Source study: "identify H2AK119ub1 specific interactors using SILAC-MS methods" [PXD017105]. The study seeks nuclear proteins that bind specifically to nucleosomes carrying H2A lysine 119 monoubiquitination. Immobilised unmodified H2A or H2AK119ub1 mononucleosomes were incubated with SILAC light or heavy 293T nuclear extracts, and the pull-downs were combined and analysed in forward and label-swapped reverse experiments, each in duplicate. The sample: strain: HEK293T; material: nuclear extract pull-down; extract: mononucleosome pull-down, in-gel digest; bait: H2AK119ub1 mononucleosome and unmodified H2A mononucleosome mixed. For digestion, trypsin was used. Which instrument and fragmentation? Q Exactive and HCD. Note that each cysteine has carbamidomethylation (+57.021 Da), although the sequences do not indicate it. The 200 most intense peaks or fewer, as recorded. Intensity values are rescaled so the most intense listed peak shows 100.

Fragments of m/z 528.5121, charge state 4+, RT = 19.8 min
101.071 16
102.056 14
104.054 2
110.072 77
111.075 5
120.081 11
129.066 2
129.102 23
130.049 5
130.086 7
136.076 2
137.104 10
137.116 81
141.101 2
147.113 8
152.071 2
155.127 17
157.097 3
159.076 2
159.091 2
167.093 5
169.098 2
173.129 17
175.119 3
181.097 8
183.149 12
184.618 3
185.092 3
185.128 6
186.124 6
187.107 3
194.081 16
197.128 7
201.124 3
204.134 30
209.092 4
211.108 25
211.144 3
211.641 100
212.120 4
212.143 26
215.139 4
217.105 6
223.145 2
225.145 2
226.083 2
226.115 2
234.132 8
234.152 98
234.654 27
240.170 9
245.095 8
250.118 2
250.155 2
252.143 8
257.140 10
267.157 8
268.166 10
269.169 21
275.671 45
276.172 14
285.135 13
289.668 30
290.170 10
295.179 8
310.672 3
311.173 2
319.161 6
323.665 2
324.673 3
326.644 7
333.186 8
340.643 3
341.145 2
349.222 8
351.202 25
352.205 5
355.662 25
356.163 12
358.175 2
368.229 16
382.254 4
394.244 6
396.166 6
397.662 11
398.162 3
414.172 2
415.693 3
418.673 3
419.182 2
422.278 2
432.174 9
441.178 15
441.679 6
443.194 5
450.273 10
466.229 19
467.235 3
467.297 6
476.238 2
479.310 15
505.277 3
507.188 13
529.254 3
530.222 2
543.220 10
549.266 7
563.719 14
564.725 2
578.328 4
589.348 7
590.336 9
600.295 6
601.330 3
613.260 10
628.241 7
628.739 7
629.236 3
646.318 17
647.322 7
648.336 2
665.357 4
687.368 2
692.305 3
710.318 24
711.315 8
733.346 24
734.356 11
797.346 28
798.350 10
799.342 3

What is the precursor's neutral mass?
With 1.00728 as the proton mass, (m/z − 1.00728) × 4 = 2110.019 Da.

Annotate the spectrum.
101.071: imm Q
102.056: imm E
104.054: imm M
110.072: imm H
111.075: imm H iso1
120.081: imm F
137.116: y1-H2O
155.127: y1
252.143: y2-NH3
257.140: a2
269.169: y2
285.135: b2
340.643: b5(2+)
341.145: b5(2+) iso1
382.254: y3
396.166: b3-H2O
397.662: b6(2+)
398.162: b6(2+) iso1
414.172: b3
432.174: b7-H2O(2+)
441.178: b7(2+)
441.679: b7(2+) iso1
479.310: y4
543.220: b4
563.719: b9(2+)
590.336: y5-NH3
628.241: b10(2+)
628.739: b10(2+) iso1
629.236: b10(2+) iso2

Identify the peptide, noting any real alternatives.
HFEEHNSMNELK[Label:13C(6)15N(2)]QPINK[Label:13C(6)15N(2)]
Confidence: 99%

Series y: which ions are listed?
y1, y2, y3 and y4.

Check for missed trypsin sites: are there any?
No, none.

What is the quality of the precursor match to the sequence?
Against the calculated m/z of 528.5132, the error is -2.1 ppm.